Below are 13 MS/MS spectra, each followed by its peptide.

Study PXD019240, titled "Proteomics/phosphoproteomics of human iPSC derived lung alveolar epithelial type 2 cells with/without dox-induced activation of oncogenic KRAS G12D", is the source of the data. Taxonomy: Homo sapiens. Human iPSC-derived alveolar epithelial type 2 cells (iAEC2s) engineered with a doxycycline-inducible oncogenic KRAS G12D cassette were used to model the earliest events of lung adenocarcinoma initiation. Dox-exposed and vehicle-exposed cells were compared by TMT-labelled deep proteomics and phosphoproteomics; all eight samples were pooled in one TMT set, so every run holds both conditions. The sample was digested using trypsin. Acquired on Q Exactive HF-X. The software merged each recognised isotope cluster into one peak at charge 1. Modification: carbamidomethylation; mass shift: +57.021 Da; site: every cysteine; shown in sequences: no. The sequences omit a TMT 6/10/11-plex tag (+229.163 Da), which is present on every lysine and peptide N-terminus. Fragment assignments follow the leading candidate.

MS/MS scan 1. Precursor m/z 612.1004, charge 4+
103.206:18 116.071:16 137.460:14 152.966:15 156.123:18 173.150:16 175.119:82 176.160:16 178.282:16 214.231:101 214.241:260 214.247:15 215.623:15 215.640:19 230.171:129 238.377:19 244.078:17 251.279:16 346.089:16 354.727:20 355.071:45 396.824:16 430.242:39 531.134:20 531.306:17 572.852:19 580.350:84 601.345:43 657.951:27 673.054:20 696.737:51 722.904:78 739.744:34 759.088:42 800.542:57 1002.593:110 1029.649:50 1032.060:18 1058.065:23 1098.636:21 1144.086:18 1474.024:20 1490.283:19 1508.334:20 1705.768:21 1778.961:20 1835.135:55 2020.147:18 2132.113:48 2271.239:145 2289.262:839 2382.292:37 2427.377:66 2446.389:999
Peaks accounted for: y1+ +R = 175.119 | y4+ +APS = 430.242 | y4++ = 215.623 | y7+ +KTN = 1002.593 | b4+ = 800.542 | b6+ +TQ = 1029.649 | intact tag = 230.171
Peptide: GVGKTQNGQDKTNAPSR, fairly high
Organism: Homo sapiens; Order taken from the database: G1-K4, T5-Q6, N7-D10, K11-N13, A14-S16

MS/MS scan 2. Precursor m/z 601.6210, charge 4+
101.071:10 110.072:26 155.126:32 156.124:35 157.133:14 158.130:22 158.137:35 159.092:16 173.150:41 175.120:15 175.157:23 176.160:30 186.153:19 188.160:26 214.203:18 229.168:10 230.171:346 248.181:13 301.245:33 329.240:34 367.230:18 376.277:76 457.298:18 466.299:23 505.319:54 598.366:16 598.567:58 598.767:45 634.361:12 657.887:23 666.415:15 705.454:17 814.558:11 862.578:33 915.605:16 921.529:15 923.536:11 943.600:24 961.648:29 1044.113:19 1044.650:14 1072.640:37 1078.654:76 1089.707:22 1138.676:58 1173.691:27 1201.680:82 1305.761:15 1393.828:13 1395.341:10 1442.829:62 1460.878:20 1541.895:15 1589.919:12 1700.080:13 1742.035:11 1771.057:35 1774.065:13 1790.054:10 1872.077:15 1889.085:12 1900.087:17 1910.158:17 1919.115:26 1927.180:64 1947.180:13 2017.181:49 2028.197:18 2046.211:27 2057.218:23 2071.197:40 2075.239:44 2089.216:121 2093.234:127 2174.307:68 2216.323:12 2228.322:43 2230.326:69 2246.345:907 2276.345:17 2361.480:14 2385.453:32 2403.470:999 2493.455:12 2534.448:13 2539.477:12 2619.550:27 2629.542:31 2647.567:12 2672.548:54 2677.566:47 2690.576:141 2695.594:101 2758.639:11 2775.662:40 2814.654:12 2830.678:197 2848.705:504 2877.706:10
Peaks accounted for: y1+ +K = 376.277 | y2+ +E = 505.319 | y3+ +K = 862.578 | y4+ +V = 961.648 | y5+ +Q = 1089.707 | y7++ +EL = 666.415 | y8+ +E = 1460.878 | y9+ +E = 1589.919 | y10+ +K = 1947.180 | y11+ +Q = 2075.239 | b1+ +V = 329.240 | b2+ +Q = 457.298 | b3+ +K = 814.558 | b4+ +E = 943.600 | b5+ +E = 1072.640 | b6+ +E = 1201.680 | b7++ +L = 657.887 | b8+ +Q = 1442.829 | b9+ +V = 1541.895 | b11+ +KE = 2028.197 | y11-H2O+ = 2057.218 | a1+ = 301.245 | a4+ = 915.605 | a5+ = 1044.650 | a6+ = 1173.691 | p+ = 2403.470 | imm. Q = 101.071 | intact tag = 230.171
Peptide: VQKEEELQVKEK, fairly high
Organism: Homo sapiens; Order taken from the database: none

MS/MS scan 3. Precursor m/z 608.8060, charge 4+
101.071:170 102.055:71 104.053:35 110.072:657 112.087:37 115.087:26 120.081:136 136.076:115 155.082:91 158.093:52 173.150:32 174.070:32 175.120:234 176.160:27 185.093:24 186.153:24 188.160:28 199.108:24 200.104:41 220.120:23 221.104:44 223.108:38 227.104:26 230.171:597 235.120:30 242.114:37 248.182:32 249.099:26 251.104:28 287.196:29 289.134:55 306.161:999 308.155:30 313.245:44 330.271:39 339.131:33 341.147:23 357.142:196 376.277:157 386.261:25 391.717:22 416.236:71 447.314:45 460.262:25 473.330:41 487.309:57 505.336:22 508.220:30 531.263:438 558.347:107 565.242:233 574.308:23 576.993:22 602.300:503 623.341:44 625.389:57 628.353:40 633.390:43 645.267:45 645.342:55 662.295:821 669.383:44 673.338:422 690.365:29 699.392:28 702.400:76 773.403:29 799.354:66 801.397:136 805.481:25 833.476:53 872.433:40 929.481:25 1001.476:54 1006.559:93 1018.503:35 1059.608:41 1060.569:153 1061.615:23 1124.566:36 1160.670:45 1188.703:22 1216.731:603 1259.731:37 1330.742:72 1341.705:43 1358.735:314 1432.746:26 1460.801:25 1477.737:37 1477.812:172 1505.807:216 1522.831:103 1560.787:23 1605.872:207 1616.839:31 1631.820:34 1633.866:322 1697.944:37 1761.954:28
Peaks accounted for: y1+ +R = 175.120 | y2+ +M = 306.161 | y4+ +SD = 508.220 | y5+ +G = 565.242 | y6+ +P = 662.295 | y7+ +H = 799.354 | y11+ = 1560.787 | y12+ +A = 1631.820 | b1+ +G = 287.196 | b2+ +E = 416.236 | b3+ +D = 531.263 | b4+ +A = 602.300 | b5+ +A = 673.338 | b6+ +Q = 801.397 | b7+ +A = 872.433 | b8+ +E = 1001.476 | b9+ +K = 1358.735 | b10+ +F = 1505.807 | b11+ +Q = 1633.866 | y1-NH3+ = 158.093 | y2-NH3+ = 289.134 | y6-NH3+ = 645.267 | b9-NH3+ = 1341.705 | b11-NH3+ = 1616.839 | a4+ = 574.308 | a5+ = 645.342 | a6+ = 773.403 | a9+ = 1330.742 | a10+ = 1477.812 | a11+ = 1605.872 | int. PG = 155.082 | int. AQ = 200.104 | int. HP = 235.120 | int. PGS = 242.114 | int. PGSD = 357.142 | int. EK = 487.309 | int. KF = 505.336 | int. AEK = 558.347 | int. KFQ = 633.390 | imm. Q = 101.071 | imm. E = 102.055 | imm. M = 104.053 | imm. H = 110.072 | imm. R-NH3 = 112.087 | imm. F = 120.081 | intact tag = 230.171
Peptide: GEDAAQAEKFQHPGSDMR, high
Organism: Homo sapiens; Order taken from the database: S15-D16

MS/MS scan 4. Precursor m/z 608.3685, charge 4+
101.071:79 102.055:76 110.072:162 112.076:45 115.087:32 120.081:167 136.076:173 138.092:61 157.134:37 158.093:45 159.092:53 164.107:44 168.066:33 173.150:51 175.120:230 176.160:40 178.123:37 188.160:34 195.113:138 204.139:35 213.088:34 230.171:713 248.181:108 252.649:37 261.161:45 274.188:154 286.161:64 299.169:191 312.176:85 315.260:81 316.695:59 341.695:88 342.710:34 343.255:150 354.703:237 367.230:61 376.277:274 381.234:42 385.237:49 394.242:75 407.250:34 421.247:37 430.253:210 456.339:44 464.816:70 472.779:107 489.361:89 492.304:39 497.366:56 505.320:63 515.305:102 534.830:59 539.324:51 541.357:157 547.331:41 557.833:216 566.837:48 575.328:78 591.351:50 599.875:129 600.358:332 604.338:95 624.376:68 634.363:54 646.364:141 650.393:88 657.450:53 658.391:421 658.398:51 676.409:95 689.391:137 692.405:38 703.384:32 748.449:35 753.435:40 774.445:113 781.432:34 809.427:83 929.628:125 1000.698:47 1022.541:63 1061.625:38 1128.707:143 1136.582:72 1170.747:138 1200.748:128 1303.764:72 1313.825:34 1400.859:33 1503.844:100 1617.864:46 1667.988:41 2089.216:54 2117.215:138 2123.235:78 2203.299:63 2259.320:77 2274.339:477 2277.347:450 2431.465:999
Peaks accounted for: y1+ +K = 376.277 | y2+ +E = 505.320 | y3+ +E = 634.363 | y12+ = 1617.864 | b1+ +L = 343.255 | b2+ +L = 456.339 | b4++ +KD = 464.816 | b6+ +AE = 1128.707 | a1+ = 315.260 | imm. Q = 101.071 | imm. E = 102.055 | intact tag = 230.171
Peptide: LLKDAEALSQRLEEK, fairly high
Organism: Homo sapiens; Order taken from the database: A5-E6, A7-L12

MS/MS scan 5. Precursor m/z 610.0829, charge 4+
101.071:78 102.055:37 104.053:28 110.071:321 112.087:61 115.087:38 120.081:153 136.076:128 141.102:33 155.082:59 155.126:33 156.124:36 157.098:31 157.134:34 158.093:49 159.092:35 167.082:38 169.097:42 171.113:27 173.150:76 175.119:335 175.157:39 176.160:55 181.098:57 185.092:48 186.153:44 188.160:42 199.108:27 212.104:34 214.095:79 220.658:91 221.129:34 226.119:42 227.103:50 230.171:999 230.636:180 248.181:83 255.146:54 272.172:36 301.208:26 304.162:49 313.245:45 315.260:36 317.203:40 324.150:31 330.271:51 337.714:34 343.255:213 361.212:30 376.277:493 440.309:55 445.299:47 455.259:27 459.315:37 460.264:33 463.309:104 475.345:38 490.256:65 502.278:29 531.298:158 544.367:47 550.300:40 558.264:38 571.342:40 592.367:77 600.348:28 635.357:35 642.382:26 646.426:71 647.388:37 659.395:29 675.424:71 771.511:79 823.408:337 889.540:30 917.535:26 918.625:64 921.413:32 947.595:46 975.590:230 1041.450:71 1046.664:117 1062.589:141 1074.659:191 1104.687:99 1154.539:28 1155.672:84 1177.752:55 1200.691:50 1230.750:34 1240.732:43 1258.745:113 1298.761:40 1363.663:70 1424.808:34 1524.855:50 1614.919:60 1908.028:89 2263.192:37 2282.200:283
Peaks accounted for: y1+ +R = 175.119 | y2+ +E = 304.162 | y3+ +R = 460.264 | y3++ = 230.636 | y6+ +TFD = 823.408 | y11+ = 1363.663 | b1+ +S = 317.203 | b3+ +VD = 531.298 | b5+ +SK = 975.590 | b6+ +V = 1074.659 | b8+ +PS = 1258.745 | b11+ +LQD = 1614.919 | b16+ = 2263.192 | y1-NH3+ = 158.093 | y4-NH3+ = 558.264 | y7-NH3+ = 921.413 | b8-H2O+ = 1240.732 | a5+ = 947.595 | a6+ = 1046.664 | a8+ = 1230.750 | int. SKV = 544.367 | int. VDSK = 659.395 | imm. Q = 101.071 | imm. E = 102.055 | imm. R-NH3 = 112.087 | imm. F = 120.081 | intact tag = 230.171
Peptide: SVDSKVPSLQDTFDRER, high
Organism: Homo sapiens; Order taken from the database: V2-D3, S4-K5, P7-S8, L9-D11, T12-D14

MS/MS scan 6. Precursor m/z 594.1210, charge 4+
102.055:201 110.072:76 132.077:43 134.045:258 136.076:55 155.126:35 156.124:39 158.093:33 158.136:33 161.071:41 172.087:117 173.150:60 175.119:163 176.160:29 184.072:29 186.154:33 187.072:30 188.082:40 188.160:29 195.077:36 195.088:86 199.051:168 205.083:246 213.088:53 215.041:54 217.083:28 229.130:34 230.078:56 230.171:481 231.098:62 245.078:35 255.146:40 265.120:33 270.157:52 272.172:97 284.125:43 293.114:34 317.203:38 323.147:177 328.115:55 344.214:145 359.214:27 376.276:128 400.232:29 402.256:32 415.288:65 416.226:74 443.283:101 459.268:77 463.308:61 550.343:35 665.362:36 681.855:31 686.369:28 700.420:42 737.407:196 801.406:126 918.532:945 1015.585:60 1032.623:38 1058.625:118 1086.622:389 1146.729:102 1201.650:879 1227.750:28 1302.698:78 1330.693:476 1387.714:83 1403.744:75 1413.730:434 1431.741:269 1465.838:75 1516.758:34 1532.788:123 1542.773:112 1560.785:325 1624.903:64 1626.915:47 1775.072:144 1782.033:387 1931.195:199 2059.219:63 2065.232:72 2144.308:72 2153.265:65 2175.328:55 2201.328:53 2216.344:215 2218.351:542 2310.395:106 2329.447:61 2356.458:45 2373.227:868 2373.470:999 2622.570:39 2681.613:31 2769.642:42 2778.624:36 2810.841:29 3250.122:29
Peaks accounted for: y1+ +K = 376.276 | y6+ = 1146.729 | y12+ = 1931.195 | b1+ +N = 344.214 | b2+ +V = 443.283 | b8+ = 1227.750 | a2+ = 415.288 | p+ = 2373.470 | intact tag = 230.171
Peptide: NVPTTKGAPKNTTK, fairly high
Organism: Homo sapiens; Order taken from the database: P3-A8, P9-T13

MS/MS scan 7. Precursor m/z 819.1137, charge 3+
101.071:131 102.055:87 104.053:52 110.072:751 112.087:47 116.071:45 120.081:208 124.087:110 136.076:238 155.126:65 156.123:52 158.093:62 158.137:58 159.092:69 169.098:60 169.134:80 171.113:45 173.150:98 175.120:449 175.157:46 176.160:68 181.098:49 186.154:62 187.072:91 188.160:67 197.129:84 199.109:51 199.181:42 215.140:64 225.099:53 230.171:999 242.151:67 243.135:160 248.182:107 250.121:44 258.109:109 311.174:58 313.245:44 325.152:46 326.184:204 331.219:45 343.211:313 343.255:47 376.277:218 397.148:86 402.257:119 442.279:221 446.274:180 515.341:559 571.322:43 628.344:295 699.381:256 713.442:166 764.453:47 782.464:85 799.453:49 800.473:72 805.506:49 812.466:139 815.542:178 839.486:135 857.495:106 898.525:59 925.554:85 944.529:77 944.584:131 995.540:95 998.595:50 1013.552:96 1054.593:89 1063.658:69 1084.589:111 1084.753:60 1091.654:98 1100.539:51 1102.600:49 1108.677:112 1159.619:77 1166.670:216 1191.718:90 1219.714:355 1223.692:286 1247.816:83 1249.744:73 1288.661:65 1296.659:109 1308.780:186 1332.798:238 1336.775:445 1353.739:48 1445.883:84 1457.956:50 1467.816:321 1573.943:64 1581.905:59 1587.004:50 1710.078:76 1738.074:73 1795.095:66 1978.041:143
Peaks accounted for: y1+ +R = 175.120 | y3+ +PA = 343.211 | y4+ +V = 442.279 | y5+ +E = 571.322 | y6+ +G = 628.344 | y7+ +A = 699.381 | y8+ +L = 812.466 | y9+ +L = 925.554 | y10+ +E = 1054.593 | y13+ +GEL = 1353.739 | b1+ +T = 331.219 | b2+ +A = 402.257 | b3+ +L = 515.341 | b5+ +PT = 713.442 | b6+ +S = 800.473 | b7+ +G = 857.495 | b8+ +S = 944.529 | b10+ +SA = 1102.600 | b11+ +G = 1159.619 | b12+ +E = 1288.661 | y1-NH3+ = 158.093 | y3-NH3+ = 326.184 | b6-H2O+ = 782.464 | b7-H2O+ = 839.486 | b9-H2O+ = 1013.552 | b10-H2O+ = 1084.589 | int. LAG = 242.151 | int. AGE = 258.109 | imm. E = 102.055 | imm. R-NH3 = 112.087 | intact tag = 230.171
Peptide: TALPTSGSSAGELELLAGEVPAR, high
Organism: Homo sapiens; Order taken from the database: P4-T5, S9-A10, P21-A22

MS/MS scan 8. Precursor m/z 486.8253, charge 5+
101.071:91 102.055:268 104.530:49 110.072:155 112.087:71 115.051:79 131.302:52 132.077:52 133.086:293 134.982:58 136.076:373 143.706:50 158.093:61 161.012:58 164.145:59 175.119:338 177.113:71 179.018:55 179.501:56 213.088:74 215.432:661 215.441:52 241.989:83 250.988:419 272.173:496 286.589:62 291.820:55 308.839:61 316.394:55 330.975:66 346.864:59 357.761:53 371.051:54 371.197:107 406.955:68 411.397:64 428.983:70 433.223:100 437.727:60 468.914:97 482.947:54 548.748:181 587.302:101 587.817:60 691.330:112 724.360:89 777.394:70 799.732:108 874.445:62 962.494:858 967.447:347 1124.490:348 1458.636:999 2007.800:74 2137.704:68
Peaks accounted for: y1+ +R = 175.119 | y2+ +P = 272.173 | y7++ = 433.223 | y8+ +P = 962.494 | b3+ +DNQ = 587.302 | b4+ +H = 724.360 | b6+ +QD = 967.447 | b7++ +E = 548.748 | y1-NH3+ = 158.093 | int. PGNRHE = 691.330 | imm. Q = 101.071 | imm. E = 102.055 | imm. H = 110.072 | imm. R-NH3 = 112.087
Peptide: DNQHQDEAEGDPGNRHEPR, fairly high
Organism: Homo sapiens; Order taken from the database: D1-Q3, Q5-D6, A8-D11, G13-E17

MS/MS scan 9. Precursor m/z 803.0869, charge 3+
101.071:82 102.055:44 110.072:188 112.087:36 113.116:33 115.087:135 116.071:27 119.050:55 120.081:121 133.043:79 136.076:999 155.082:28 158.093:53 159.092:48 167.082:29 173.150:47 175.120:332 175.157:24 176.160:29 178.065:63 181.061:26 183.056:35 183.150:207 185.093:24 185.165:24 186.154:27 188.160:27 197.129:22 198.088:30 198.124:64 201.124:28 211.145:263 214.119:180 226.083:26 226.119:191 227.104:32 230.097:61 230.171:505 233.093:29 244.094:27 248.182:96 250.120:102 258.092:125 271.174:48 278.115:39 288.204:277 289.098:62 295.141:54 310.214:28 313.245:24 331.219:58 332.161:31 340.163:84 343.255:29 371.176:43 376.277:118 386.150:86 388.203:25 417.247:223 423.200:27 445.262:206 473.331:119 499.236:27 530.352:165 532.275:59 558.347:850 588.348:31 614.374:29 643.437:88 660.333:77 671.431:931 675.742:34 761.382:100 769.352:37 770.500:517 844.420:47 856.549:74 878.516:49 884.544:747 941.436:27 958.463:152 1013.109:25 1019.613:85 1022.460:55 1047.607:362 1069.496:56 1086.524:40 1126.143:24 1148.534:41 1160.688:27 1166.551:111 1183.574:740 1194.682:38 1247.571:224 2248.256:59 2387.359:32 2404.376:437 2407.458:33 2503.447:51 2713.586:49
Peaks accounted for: y1+ +R = 175.120 | y2+ +L = 288.204 | y3+ +E = 417.247 | y4+ +D = 532.275 | y5+ +Q = 660.333 | y6+ +T = 761.382 | y8+ +NM[Oxidation] = 1022.460 | y10+ +PQ = 1247.571 | b1+ +T = 331.219 | b2+ +N = 445.262 | b3+ +L = 558.347 | b4+ +I = 671.431 | b5+ +V = 770.500 | b6+ +N = 884.544 | b7+ +Y = 1047.607 | b8+ +L = 1160.688 | y1-NH3+ = 158.093 | y2-NH3+ = 271.174 | y7-CH4SO+ = 844.420 | y8-CH4SO+ = 958.463 | y9-CH4SO+ = 1086.524 | y10-CH4SO+ = 1183.574 | a3+ = 530.352 | a4+ = 643.437 | a6+ = 856.549 | a7+ = 1019.613 | int. LP-CO = 183.150 | int. PQ-CO = 198.124 | int. LP = 211.145 | int. VN = 214.119 | int. PQ = 226.119 | int. QD = 244.094 | int. NY-CO = 250.120 | int. NY = 278.115 | int. PQN = 340.163 | imm. Q = 101.071 | imm. E = 102.055 | imm. R-NH3 = 112.087 | imm. Y = 136.076 | intact tag = 230.171
Peptide: TNLIVNYLPQNM[Oxidation]TQDELR, high
Organism: Homo sapiens; Order taken from the database: P9-Q10, N11-M12

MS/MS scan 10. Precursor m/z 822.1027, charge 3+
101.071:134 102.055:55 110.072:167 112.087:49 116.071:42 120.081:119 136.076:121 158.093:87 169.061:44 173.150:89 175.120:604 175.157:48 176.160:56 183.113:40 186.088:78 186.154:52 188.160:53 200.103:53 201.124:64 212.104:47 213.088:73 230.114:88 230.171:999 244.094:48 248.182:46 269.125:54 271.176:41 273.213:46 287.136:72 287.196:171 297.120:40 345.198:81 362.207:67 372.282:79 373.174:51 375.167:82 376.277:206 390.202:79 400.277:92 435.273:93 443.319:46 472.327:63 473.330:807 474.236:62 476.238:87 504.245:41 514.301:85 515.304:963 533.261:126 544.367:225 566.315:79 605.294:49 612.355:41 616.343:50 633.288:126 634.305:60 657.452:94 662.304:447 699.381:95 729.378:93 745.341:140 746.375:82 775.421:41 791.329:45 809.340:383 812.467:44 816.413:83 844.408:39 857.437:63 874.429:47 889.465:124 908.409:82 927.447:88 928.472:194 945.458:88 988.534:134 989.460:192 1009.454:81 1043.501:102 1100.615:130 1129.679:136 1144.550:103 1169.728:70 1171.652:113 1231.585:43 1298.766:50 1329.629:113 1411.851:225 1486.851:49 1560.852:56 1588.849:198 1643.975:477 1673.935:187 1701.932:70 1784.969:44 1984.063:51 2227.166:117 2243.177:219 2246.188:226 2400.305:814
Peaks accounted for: y1+ +R = 175.120 | y5+ = 616.343 | b1+ +C = 390.202 | b2+ +N = 504.245 | b3+ +E = 633.288 | b4+ +L = 746.375 | b5+ +Q = 874.429 | b6+ +D = 989.460 | b8+ +IE = 1231.585 | b9+ +K = 1588.849 | b10+ +I = 1701.932 | y1-NH3+ = 158.093 | y2-NH3+ = 287.136 | y6-CH4SO+ = 699.381 | y7-CH4SO+ = 812.467 | y8-CH4SO+ = 1169.728 | y9-CH4SO+ = 1298.766 | y10-CH4SO+ = 1411.851 | b11-CH4SO+ = 1784.969 | b13-CH4SO+ = 1984.063 | a1+ = 362.207 | a3+ = 605.294 | a9+ = 1560.852 | a10+ = 1673.935 | imm. Q = 101.071 | imm. E = 102.055 | imm. R-NH3 = 112.087 | intact tag = 230.171
Peptide: CNELQDIEKIM[Oxidation]AQIER, fairly high
Order taken from the database: I7-E8, A12-E15

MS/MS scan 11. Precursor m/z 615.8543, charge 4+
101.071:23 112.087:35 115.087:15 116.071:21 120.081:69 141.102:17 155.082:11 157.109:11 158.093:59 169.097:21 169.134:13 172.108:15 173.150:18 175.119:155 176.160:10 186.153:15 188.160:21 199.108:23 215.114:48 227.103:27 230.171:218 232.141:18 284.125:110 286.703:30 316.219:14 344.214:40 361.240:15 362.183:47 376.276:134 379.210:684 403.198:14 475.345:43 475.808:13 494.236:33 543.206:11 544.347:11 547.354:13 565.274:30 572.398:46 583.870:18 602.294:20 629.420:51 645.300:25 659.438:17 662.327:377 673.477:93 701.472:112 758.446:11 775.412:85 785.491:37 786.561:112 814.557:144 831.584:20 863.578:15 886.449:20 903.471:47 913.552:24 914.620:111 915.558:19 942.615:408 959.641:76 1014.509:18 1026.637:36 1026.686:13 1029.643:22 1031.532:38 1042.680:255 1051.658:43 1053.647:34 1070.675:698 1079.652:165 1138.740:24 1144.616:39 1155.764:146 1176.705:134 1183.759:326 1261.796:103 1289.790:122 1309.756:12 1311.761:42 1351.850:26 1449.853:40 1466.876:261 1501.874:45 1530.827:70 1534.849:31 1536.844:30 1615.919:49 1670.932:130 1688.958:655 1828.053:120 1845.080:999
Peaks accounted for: y1+ +K = 376.276 | y2+ +V = 475.345 | y3+ +P = 572.398 | y3++ = 286.703 | y4+ +G = 629.420 | b3+ +YLK = 863.578 | b4++ +S = 475.808 | b5+ +E = 1079.652 | b6+ +P = 1176.705 | b7+ +I = 1289.790 | b9++ +PE = 758.446 | a5+ = 1051.658 | a7+ = 1261.796 | intact tag = 230.171
Peptide: YLKSEPIPESNDGPVK, fairly high
Organism: Homo sapiens; Order taken from the database: Y1-K3, P8-E9, S10-D12

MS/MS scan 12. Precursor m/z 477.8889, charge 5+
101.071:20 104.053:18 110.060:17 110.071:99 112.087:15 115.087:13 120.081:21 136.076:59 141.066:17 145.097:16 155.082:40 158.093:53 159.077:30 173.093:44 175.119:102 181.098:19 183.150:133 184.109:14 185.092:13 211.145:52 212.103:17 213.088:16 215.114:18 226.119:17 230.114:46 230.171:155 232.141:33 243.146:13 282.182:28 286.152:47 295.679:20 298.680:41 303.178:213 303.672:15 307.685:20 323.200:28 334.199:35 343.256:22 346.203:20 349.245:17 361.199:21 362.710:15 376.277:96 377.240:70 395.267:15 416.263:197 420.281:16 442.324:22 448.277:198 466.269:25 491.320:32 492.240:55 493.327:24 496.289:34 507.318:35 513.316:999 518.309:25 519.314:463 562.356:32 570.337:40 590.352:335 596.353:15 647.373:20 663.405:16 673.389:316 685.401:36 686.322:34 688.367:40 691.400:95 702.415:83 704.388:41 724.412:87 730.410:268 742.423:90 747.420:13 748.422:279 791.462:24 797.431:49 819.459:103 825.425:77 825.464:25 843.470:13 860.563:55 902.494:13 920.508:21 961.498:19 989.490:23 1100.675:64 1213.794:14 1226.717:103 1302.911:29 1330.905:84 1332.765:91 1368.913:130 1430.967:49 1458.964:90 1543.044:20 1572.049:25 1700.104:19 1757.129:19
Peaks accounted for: y1+ +R = 175.119 | y2+ +W = 361.199 | y3+ +M = 492.240 | y5+ +GH = 686.322 | b3++ +KTT = 395.267 | b4+ +A = 860.563 | b6+ +LK = 1330.905 | b7+ +Q = 1458.964 | b8+ +L = 1572.049 | b9+ +Q = 1700.104 | b10+ +G = 1757.129 | y1-NH3+ = 158.093 | a6+ = 1302.911 | a7+ = 1430.967 | imm. Q = 101.071 | imm. M = 104.053 | imm. H = 110.071 | imm. R-NH3 = 112.087 | intact tag = 230.171
Peptide: KTTALKQLQGHMWR, fairly high
Organism: Homo sapiens; Order taken from the database: K1-T3, L5-K6

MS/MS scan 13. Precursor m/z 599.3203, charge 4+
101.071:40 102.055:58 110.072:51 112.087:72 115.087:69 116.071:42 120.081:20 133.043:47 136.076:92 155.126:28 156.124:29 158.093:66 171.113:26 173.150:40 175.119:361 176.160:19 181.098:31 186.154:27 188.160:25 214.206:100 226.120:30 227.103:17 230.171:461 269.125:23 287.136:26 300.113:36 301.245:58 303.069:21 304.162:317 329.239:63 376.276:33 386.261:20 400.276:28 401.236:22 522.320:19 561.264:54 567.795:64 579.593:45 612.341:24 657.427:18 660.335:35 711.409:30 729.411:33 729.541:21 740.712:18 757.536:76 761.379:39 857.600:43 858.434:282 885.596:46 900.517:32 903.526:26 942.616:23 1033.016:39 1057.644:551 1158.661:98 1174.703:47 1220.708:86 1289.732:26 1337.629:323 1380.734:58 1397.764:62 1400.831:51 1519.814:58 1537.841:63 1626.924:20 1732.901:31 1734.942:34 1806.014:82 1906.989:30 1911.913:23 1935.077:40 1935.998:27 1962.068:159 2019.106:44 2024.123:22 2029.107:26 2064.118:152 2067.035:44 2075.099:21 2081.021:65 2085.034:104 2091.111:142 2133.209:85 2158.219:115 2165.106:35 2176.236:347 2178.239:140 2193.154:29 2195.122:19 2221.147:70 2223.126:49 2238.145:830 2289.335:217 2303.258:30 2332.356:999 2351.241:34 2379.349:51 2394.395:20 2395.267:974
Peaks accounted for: y1+ +R = 175.119 | y2+ +E = 304.162 | y4+ +QE = 561.264 | y5+ +V = 660.335 | y6+ +T = 761.379 | y7+ +P = 858.434 | y10+ +YCR = 1337.629 | b1+ +V = 329.239 | b2+ +A = 400.276 | b3+ +K = 757.536 | b4+ +Q = 885.596 | b5+ +G = 942.616 | b6+ +D = 1057.644 | b7+ +Y = 1220.708 | b8+ +C = 1380.734 | b11+ +RPT = 1734.942 | b13+ +VQ = 1962.068 | b14+ +E = 2091.111 | y1-NH3+ = 158.093 | y2-NH3+ = 287.136 | b9-NH3+ = 1519.814 | a1+ = 301.245 | a3+ = 729.541 | a4+ = 857.600 | imm. Q = 101.071 | imm. E = 102.055 | imm. R-NH3 = 112.087 | imm. C(cam) = 133.043 | imm. Y = 136.076 | intact tag = 230.171
Peptide: VAKQGDYCRPTVQEER, high
Organism: Homo sapiens; Order taken from the database: none